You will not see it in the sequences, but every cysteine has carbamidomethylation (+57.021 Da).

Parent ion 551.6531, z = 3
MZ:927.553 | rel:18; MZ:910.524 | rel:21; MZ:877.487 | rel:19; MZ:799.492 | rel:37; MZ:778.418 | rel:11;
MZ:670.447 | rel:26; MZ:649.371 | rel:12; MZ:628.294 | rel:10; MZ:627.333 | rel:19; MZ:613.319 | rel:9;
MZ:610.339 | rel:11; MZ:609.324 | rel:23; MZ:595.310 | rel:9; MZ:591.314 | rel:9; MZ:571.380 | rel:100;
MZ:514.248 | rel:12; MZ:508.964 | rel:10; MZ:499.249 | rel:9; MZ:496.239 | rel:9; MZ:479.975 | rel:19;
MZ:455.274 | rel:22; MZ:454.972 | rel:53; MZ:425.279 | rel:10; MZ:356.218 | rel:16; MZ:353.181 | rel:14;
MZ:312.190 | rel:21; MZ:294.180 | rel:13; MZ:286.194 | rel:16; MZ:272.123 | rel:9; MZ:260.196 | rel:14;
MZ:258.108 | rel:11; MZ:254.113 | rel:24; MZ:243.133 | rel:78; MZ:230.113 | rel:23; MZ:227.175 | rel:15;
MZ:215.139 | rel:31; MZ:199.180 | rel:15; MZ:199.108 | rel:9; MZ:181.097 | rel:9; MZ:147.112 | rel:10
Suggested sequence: IEIPSSVQQ[Deamidated]VPTIIK
Match confidence: secure, 99%
Theoretical neutral mass: 1651.9396 Da | Error: -1.3 ppm
Annotated peaks:
y1: 147.11
internal PT-H2O: 181.10
internal PT: 199.11
internal II-CO: 199.18
a2: 215.14
internal II: 227.18
internal QQ[Deamidated]-CO: 230.11
b2: 243.13
internal PSS-H2O: 254.11
internal QQ[Deamidated]: 258.11
y2: 260.20
internal PSS: 272.12
y5^2+: 286.19
internal PTI-H2O: 294.18
internal PTI: 312.19
b3: 356.22
y8-H2O^2+: 455.27
internal PSSVQ: 499.25
y5: 571.38
b6-H2O: 609.32
b6: 627.33
internal PSSVQQ[Deamidated]: 628.29
y12^2+: 649.37
y6: 670.45
y7: 799.49
y8-NH3: 910.52
y8: 927.55

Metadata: The sample material stems from Homo sapiens. How were the ions fragmented? By HCD.